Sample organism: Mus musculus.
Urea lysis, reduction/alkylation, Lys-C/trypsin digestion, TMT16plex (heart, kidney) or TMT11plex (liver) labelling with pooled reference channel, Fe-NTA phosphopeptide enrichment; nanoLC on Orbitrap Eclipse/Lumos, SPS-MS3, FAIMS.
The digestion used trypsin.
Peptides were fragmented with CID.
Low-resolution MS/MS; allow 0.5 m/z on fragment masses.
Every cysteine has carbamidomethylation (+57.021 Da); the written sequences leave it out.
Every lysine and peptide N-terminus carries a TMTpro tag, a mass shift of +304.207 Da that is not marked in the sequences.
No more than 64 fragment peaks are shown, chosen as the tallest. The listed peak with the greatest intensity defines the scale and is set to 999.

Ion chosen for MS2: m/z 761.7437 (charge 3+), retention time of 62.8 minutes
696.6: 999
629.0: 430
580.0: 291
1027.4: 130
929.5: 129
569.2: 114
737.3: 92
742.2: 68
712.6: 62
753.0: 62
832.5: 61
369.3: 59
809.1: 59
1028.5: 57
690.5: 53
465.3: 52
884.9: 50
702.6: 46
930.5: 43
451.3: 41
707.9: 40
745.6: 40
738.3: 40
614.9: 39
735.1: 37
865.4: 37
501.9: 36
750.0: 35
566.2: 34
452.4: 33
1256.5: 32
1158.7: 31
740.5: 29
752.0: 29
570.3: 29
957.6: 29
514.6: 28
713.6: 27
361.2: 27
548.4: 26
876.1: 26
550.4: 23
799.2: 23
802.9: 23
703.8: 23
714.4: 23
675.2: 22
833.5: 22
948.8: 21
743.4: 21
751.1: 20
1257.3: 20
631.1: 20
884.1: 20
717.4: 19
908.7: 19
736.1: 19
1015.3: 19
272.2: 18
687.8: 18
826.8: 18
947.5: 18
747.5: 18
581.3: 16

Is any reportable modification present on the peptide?
Yes, this peptide carries phosphorylation on S3 and phosphorylation on S10.

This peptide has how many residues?
Number of residues: 15.

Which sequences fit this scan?
1. KPS[Phospho]VGVPPPS[Phospho]PSLPR - 0.98

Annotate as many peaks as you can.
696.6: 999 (?)
629.0: 430 (b_6++)
580.0: 291 (b_6-H3PO4++)
1027.4: 130 (y_9)
929.5: 129 (y_9-H3PO4)
569.2: 114 (y_5)
737.3: 92 (b_1)
742.2: 68 (?)
712.6: 62 (?)
753.0: 62 (?)
832.5: 61 (y_8-H3PO4)
369.3: 59 (?)
809.1: 59 (b_10-H3PO4++)
1028.5: 57 (?)
690.5: 53 (?)
465.3: 52 (y_9-H3PO4++)
884.9: 50 (?)
702.6: 46 (?)
930.5: 43 (?)
451.3: 41 (?)
707.9: 40 (?)
745.6: 40 (?)
738.3: 40 (b_1 iso1)
614.9: 39 (?)
735.1: 37 (?)
865.4: 37 (?)
501.9: 36 (?)
750.0: 35 (?)
566.2: 34 (?)
452.4: 33 (?)
1256.5: 32 (b_6)
1158.7: 31 (b_6-H3PO4)
740.5: 29 (?)
752.0: 29 (?)
570.3: 29 (y_5 iso1)
957.6: 29 (b_13-H3PO4++)
514.6: 28 (?)
713.6: 27 (?)
361.2: 27 (?)
548.4: 26 (?)
876.1: 26 (?)
550.4: 23 (?)
799.2: 23 (?)
802.9: 23 (?)
703.8: 23 (?)
714.4: 23 (?)
675.2: 22 (?)
833.5: 22 (y_8-H3PO4 iso1)
948.8: 21 (?)
743.4: 21 (?)
751.1: 20 (?)
1257.3: 20 (b_6 iso1)
631.1: 20 (?)
884.1: 20 (?)
717.4: 19 (?)
908.7: 19 (?)
736.1: 19 (?)
1015.3: 19 (?)
272.2: 18 (?)
687.8: 18 (?)
826.8: 18 (?)
947.5: 18 (?)
747.5: 18 (?)
581.3: 16 (?)

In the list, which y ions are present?
y5 and y9.

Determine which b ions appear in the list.
b1 and b6.